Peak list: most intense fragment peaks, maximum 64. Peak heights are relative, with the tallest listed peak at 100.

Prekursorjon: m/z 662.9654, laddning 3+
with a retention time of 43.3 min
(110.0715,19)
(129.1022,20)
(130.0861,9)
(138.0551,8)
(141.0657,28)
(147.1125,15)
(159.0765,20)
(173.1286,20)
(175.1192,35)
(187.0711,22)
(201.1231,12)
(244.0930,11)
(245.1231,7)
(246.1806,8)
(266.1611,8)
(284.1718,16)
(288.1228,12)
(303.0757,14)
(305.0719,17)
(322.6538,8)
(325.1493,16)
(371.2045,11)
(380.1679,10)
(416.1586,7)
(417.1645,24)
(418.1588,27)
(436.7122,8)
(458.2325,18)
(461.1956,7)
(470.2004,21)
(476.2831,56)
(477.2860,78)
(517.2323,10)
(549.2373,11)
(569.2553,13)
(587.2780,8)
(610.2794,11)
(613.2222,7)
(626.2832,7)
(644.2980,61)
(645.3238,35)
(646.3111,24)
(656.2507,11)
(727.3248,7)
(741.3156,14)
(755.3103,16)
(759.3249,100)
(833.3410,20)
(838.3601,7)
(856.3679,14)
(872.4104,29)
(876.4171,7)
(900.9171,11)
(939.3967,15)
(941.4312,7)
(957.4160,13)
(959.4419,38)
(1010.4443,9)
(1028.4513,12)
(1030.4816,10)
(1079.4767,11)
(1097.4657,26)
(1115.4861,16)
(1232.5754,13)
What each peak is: y1 147.1125 | y2 284.1718 | y3 371.2045 | y4 458.2325 | y5 587.2780 | y6 644.2980 | y6^2 322.6538 | y7 759.3249 | y7^2 380.1679 | y8 872.4104 | y8^2 436.7122 | y9 959.4419 | y10 1030.4816 | y12 1232.5754 | y17^2 900.9171 | b2 187.0711 | b3 244.0930 | b6 656.2507 | b7 755.3103 | b8 856.3679 | b9 957.4160 | b10 1028.4513 | b11 1115.4861 | y1-H2O 129.1022 | y1-NH3 130.0861 | y2-H2O 266.1611 | y6-H2O 626.2832 | y7-H2O 741.3156 | y9-H2O 941.4312 | b8-H2O 838.3601 | b9-H2O 939.3967 | b9-H2O^2 470.2004 | b10-H2O 1010.4443 | b11-H2O 1097.4657 | b11-H2O^2 549.2373 | a2 159.0765 | a7 727.3248 | int(VT-CO) 173.1286 | int(VT) 201.1231 | H immonium 110.0715
Possible peptides:
1) ADGTC(pam)HVTTASLDGESSHK (70%)

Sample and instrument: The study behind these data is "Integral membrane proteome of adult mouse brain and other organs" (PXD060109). The sample was taken from Mus musculus. Experimental condition: genotype: wild type; material: kidney; extract: integral membrane fraction (carbonate-extracted); time: adult. Protein cleavage by trypsin.